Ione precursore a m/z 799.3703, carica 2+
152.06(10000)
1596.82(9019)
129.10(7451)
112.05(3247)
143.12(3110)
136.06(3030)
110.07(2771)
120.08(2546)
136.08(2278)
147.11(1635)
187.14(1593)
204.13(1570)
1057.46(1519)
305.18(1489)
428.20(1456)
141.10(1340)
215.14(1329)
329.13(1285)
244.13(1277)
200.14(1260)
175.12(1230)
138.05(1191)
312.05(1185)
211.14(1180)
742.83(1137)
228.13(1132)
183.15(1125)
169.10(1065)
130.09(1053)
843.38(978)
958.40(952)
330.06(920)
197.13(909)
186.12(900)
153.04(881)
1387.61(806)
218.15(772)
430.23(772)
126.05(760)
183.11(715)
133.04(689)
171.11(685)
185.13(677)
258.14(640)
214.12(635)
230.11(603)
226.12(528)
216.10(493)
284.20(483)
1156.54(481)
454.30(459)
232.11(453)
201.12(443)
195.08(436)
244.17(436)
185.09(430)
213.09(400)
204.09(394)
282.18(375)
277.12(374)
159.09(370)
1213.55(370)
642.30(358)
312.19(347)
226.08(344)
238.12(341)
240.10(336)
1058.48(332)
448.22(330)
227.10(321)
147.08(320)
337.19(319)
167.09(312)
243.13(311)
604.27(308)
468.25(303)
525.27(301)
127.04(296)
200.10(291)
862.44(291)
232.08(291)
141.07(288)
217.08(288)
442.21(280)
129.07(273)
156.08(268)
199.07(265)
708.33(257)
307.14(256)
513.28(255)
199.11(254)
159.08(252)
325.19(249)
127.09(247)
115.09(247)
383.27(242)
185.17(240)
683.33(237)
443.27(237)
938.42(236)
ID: none found
Precursor neutral mass: 1596.726 Da

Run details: Sampled organism(s): Mus musculus. Sample conditions: strain: NOD; material: pancreatic islets. Enzyme: trypsin. Instrument for these spectra: timsTOF. Fragment m/z values are singly charged equivalents where a charge could be assigned, and as recorded otherwise.